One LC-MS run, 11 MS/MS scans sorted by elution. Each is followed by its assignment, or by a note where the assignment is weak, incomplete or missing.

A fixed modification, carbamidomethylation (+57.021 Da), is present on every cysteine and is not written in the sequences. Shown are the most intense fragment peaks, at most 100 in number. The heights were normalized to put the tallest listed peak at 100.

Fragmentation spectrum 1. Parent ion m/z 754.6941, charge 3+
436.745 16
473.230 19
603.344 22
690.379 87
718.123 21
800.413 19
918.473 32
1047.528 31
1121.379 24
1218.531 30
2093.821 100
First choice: LDVNKETGDNEEDISIQSQK - 0.90
Precursor error: -2.4 ppm
Observed mass: 2261.060 Da
Peak annotations: 690.379 -> y6, 1047.528 -> y9, 603.344 -> y5, 800.413 -> b7, 473.230 -> y4-NH3

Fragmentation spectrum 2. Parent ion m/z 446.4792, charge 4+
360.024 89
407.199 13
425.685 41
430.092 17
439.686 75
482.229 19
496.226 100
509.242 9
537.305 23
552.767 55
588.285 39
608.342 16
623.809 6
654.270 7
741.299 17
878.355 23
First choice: SHLENCHLLAAINYK - 0.90
Precursor error: -0.3 ppm
Observed mass: 1781.888 Da
Peak annotations: 496.226 -> b8 2+, 439.686 -> b7 2+, 552.767 -> b9 2+, 588.285 -> b10 2+, 537.305 -> y4, 878.355 -> b7, 741.299 -> b6, 608.342 -> y5, 407.199 -> y3-NH3, 623.809 -> b11 2+

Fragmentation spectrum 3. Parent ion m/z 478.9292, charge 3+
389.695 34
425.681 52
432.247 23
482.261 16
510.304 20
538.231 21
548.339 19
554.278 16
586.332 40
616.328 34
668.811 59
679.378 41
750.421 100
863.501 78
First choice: WQTGVLAEQFKK - 0.90
Precursor error: -0.6 ppm
Observed mass: 1433.766 Da
Peak annotations: 750.421 -> y6, 863.501 -> y7, 679.378 -> y5, 616.328 -> y11-NH3 2+, 432.247 -> y7 2+, 510.304 -> y9 2+, 554.278 -> b5-H2O

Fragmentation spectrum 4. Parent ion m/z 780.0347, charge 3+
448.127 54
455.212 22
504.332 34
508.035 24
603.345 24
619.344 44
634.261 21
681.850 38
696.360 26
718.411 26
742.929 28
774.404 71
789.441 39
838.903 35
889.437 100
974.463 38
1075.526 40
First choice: (+42.01)-M(+15.99)EEITEGVNNM(+15.99)NLAVDTQKK - 0.90
Precursor error: -0.2 ppm
Observed mass: 2337.082 Da
Peak annotations: 889.437 -> y16 2+, 774.404 -> y14 2+, 619.344 -> y5, 789.441 -> y7, 838.903 -> y15 2+, 718.411 -> y6, 696.360 -> y12 2+

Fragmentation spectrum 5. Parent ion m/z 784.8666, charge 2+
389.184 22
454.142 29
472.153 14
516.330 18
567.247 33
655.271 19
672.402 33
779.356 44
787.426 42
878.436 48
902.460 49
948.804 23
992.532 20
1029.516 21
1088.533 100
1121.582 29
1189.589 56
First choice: YSETWDDGVLIDR - 0.90
Precursor error: +2.0 ppm
Observed mass: 1567.719 Da
Peak annotations: 1088.533 -> y9, 1189.589 -> y10, 902.460 -> y8, 787.426 -> y7, 672.402 -> y6

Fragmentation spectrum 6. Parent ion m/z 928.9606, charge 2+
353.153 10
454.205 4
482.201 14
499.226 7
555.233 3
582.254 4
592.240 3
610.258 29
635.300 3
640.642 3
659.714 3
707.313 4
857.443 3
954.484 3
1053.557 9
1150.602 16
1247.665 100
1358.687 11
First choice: GSAHEQPPPDLASYLFK - 0.90
Precursor error: -2.1 ppm
Observed mass: 1855.907 Da
Peak annotations: 1247.665 -> y11, 610.258 -> b6, 1150.602 -> y10, 482.201 -> b5, 1358.687 -> y12-NH3, 353.153 -> b4, 1053.557 -> y9, 454.205 -> a5, 707.313 -> b7, 635.300 -> b13-H2O 2+, 592.240 -> b6-H2O

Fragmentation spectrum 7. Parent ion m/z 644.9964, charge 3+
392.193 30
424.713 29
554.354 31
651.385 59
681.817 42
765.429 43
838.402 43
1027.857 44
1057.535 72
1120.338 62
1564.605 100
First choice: KEDLDKFYENPFFLK - 0.60
Observed mass: 1931.967 Da
Peak annotations: 1057.535 -> y8, 651.385 -> y5, 765.429 -> y6, 681.817 -> b11-NH3 2+

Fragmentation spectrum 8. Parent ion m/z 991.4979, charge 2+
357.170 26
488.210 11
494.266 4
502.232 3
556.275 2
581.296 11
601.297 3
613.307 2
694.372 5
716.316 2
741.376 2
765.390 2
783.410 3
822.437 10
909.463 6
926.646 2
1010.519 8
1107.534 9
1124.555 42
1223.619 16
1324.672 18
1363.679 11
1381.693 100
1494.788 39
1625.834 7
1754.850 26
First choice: VQEMIGTVNTSGALSAFEK - 0.99
Precursor error: -0.7 ppm
Observed mass: 1980.981 Da
Peak annotations: 1381.693 -> y14, 1124.555 -> y11, 1494.788 -> y15, 357.170 -> b3, 1754.850 -> y17, 1324.672 -> y13, 1223.619 -> y12, 1363.679 -> y14-H2O, 581.296 -> y5, 488.210 -> b4, 822.437 -> y8, 1107.534 -> y11-NH3, 1010.519 -> y10, 1625.834 -> y16, 909.463 -> y9, 694.372 -> y6, 494.266 -> y4, 502.232 -> internal QEMI, 601.297 -> b5

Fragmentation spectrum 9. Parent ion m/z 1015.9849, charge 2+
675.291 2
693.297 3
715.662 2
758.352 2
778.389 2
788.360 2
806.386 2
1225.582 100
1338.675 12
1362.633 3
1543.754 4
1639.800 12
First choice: GGGYGPGFIPIQEYGSEFR - 0.60
Observed mass: 2029.955 Da
Peak annotations: 1225.582 -> y10, 1639.800 -> y14, 1338.675 -> y11, 693.297 -> b8, 758.352 -> y6, 788.360 -> b9-H2O, 806.386 -> b9, 675.291 -> b8-H2O, 778.389 -> a9

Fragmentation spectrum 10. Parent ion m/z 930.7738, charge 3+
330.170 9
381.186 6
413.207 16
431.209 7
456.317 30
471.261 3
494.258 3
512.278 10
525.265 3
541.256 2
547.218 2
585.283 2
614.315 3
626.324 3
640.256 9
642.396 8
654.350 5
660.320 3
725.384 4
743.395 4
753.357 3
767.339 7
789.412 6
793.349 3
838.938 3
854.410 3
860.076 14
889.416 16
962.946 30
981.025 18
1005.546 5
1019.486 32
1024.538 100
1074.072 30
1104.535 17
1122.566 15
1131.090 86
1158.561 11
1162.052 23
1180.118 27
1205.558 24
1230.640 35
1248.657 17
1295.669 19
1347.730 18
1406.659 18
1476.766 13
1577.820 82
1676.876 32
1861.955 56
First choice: (-17.03)-QTPASDGLLFTELDRPNGQPCFDTK - 0.90
Precursor error: +1.0 ppm
Observed mass: 2789.300 Da
Peak annotations: 1019.486 -> y17 2+, 962.946 -> y16 2+, 1205.558 -> y21 2+, 1162.052 -> y20 2+, 1104.535 -> y19 2+, 889.416 -> y15 2+, 860.076 -> y23 3+, 640.256 -> b7, 767.339 -> y6, 854.410 -> b16-NH3 2+, 660.320 -> y11 2+

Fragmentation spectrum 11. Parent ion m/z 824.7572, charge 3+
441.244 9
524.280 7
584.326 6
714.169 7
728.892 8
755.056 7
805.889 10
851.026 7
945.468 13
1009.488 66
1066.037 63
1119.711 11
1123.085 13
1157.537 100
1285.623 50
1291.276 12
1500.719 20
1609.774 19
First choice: DILLEYVQNVKPEFMEMFVK - 0.90
Precursor error: +0.7 ppm
Observed mass: 2471.250 Da
Peak annotations: 1157.537 -> y9, 1009.488 -> y16 2+, 1066.037 -> y17 2+, 1285.623 -> y10, 1609.774 -> y13-NH3, 441.244 -> internal VQNV, 524.280 -> y4, 584.326 -> b5

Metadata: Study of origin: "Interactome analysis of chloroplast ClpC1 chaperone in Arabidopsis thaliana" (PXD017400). The sample is from Arabidopsis thaliana. Recorded for this sample: material: rosette leaf, StrepTactin affinity eluate. Proteins were cut into peptides with trypsin. The mass spectrometer was Q Exactive.